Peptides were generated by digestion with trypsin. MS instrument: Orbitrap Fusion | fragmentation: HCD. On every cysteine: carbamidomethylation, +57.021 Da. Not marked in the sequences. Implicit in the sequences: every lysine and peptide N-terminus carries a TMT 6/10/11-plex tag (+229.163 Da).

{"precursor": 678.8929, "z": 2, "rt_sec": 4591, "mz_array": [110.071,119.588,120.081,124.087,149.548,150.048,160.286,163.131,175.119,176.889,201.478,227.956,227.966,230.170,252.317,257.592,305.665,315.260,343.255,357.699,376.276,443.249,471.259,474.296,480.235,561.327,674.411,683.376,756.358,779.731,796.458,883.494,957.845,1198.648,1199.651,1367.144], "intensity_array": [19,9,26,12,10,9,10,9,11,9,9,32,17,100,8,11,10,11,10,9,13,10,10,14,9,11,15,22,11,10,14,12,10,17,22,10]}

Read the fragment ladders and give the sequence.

Precursor m/z 678.8929, charge 2+, neutral mass 1355.771 Da.

y series read C-terminus first; origin at water plus a proton (19.018):
y1 376.276: +357.258 = K(+229.16)
y3 683.376: +307.100 = a gap, perhaps C(+57.02) + F
y4 796.458: +113.082 = L/I
y5 883.494: +87.036 = S
From the last y ion to the whole peptide (MH+): 473.28 = a gap, perhaps F + P, or L/I + M, after taking off the terminal +229.16

The b series is read from the N-terminus and starts from a proton (1.007):
b1 343.255: +342.248 = L/I with the terminal +229.16
b2 474.296: +131.041 = M
b3 561.327: +87.031 = S
b4 674.411: +113.084 = L/I
Delta (MH+ - H2O - last b): 664.36 = a stretch that the mass alone does not identify

Combined: LMSL<gap 307.100>K. These steps give only the mass of each gap. I and L are not distinguished.

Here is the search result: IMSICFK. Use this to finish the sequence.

C[Carbamidomethyl]F accounts for the 307.100 gap (calc. 307.099).
Peptide mass: 1355.771 Da (calculated).

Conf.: 99%
Peak assignments: 230.170 [tag ion], 120.081 [imm. F], 683.376 [y3], 674.411 [b4], 474.296 [b2], 796.458 [y4], 376.276 [y1], 883.494 [y5], 561.327 [b3], 315.260 [a1], 343.255 [b1]